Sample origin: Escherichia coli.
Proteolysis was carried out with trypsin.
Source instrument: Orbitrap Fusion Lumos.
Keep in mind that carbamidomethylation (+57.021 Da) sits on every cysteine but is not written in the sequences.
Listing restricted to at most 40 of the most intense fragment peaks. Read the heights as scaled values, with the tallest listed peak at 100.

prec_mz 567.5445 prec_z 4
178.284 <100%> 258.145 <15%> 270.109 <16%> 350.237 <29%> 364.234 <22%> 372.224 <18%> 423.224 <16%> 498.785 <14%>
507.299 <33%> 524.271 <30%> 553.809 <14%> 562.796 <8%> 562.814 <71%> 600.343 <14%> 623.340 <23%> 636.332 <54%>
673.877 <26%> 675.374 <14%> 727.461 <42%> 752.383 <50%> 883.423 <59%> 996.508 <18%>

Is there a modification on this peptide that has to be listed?
Reportable modification: yes; oxidation on M11.

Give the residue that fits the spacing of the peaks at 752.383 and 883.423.
The two peaks differ by 131.040; this matches methionine (M), residue mass 131.040.

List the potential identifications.
FKRPVVPGDQM[Oxidation]IMEVTFEK - 99%

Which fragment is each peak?
258.145: y2-H2O
270.109: int PGD
364.234: b6++
423.224: y3
498.785: b9++
524.271: y4
553.809: b10-H2O++
562.814: b10++
623.340: y5
636.332: b11++
727.461: b6
752.383: y6
883.423: y7
996.508: y8